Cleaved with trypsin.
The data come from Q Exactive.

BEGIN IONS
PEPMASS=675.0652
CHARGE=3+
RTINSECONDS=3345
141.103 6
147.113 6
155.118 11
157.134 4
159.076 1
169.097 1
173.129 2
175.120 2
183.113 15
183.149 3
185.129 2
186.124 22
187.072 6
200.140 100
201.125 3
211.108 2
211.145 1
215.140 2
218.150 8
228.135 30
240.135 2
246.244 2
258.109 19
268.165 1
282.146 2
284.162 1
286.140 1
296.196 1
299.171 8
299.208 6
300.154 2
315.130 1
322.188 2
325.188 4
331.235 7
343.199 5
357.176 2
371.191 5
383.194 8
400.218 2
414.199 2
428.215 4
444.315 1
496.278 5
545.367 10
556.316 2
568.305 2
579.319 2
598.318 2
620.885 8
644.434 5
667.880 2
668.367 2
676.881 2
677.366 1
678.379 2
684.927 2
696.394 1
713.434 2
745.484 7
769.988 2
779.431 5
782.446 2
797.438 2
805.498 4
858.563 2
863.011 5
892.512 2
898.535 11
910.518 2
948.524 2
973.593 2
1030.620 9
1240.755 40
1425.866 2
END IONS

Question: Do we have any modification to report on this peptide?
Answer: Modifications to report: none.

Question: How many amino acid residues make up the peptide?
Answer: Its length is 20 residues.

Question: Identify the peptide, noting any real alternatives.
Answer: NIADALGKPLGDLTVTILAK
Match confidence: confident, 99%

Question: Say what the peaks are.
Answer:
mz,ion
147.113,y1
157.134,internal IA-CO
159.076,internal AD-CO
183.149,internal PL-CO
185.129,internal IA
186.124,internal GK
187.072,internal AD
200.140,a2
201.125,y2-NH3
211.108,b2-NH3
211.145,internal PL
215.140,internal LT
218.150,y2
228.135,b2
258.109,internal ADA
268.165,internal PLG
282.146,b3-NH3
286.140,internal LGD
299.171,b3
299.208,internal LGK
300.154,internal IAD
331.235,y3
357.176,internal DALG
371.191,internal IADA
383.194,internal PLGD
414.199,b4
444.315,y4
496.278,internal PLGDL
545.367,y5
598.318,b6
620.885,y12++
644.434,y6
684.927,y13++
713.434,y14++
745.484,y7
769.988,y15++
805.498,y16++
858.563,y8
863.011,y17++
898.535,y18++
973.593,y9
1030.620,y10
1240.755,y12
1425.866,y14

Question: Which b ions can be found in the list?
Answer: b2, b3, b4 and b6.

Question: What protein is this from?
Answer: Fructose-1,6-bisphosphatase (glpX, A0A2T9Q575), residues 145 to 164; number of other genes with the same peptide: 2.

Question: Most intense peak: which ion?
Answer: The peak at m/z 200.140 comes from a2, that is, the first 2 residues (NI), charge 1+, minus CO.